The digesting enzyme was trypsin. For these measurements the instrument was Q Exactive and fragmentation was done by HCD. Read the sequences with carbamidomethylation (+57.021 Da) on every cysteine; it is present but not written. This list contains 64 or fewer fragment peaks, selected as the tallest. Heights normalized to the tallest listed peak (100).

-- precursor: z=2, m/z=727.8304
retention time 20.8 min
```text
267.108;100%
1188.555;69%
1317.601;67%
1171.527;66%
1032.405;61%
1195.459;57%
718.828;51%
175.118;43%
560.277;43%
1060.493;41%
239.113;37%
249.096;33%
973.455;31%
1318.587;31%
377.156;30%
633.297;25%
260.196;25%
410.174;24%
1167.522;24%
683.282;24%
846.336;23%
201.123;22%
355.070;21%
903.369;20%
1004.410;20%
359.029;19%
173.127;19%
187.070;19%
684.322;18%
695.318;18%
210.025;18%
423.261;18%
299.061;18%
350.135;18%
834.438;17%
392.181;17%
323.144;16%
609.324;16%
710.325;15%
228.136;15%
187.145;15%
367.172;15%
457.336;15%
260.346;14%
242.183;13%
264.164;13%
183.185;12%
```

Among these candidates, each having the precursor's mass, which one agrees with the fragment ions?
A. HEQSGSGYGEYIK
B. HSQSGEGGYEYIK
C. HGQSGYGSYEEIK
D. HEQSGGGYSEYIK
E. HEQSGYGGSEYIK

Select A (HEQSGSGYGEYIK).

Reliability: near certain, 99%
Ions assigned:
internal GE	187.070
a2	239.113
b2-H2O	249.096
y2	260.196
b2	267.108
internal YGE	350.135
a3	367.172
b3-H2O	377.156
y3	423.261
y5	609.324
b7	683.282
parent-H2O++	718.828
b8	846.336
b9	903.369
y9	973.455
a10	1004.410
b10	1032.405
y10	1060.493
y11-NH3	1171.527
y11	1188.555
b11	1195.459
y12	1317.601